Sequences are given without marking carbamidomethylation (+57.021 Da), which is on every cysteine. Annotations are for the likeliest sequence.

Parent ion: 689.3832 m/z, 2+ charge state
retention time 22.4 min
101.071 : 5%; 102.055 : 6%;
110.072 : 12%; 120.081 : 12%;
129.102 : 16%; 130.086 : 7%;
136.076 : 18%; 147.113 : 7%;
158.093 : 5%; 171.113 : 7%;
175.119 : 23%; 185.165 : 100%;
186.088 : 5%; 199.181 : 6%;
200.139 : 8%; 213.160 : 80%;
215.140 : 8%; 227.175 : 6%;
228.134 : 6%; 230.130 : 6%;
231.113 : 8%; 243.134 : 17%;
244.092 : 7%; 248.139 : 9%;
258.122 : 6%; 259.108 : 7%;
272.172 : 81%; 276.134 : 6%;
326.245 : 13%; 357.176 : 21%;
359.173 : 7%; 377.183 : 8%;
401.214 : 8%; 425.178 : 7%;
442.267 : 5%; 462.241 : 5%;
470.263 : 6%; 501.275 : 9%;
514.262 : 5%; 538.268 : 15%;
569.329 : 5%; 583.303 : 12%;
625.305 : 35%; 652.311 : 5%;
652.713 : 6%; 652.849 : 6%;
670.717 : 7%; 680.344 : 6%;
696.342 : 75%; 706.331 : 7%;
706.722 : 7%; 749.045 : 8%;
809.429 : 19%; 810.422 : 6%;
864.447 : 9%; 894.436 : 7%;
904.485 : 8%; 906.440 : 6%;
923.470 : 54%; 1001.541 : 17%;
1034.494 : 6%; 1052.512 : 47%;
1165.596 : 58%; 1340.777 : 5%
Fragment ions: y1 +R = 175.119; y2 +P = 272.172; y3 +E = 401.214; y4 +H = 538.268; y5 +S = 625.305; y6 +A = 696.342; y7 +I = 809.429; y8 +N = 923.470; y8++ = 462.241; y9 +E = 1052.512; y10 +L = 1165.596; y10++ = 583.303; b2 +VI = 213.160; b3 +L = 326.245; b5 +EN = 569.329; y1-NH3 = 158.093; y8-NH3 = 906.440; y9-H2O = 1034.494; a2 = 185.165; internal-IL-CO = 199.181; internal-NI-CO = 200.139; internal-LE-CO = 215.140; internal-IL = 227.175; internal-NI = 228.134; internal-LE = 243.134; internal-EN = 244.092; internal-LEN = 357.176; internal-ASHE = 425.178; internal-ILEN = 470.263; imm E = 102.055; imm H = 110.072
Ranking:
#1 VILENIASHEPR | fairly confident
Modifications: none
Monoisotopic mass: 1376.7412 Da
Precursor error: +7.7 ppm
Explained intensity: 75%
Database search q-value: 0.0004
Neutral mass: 1376.752 Da
Order not fixed by the main ion series: V1-I2

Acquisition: Digested with trypsin. For these measurements the instrument was Q Exactive HF and fragmentation was done by HCD.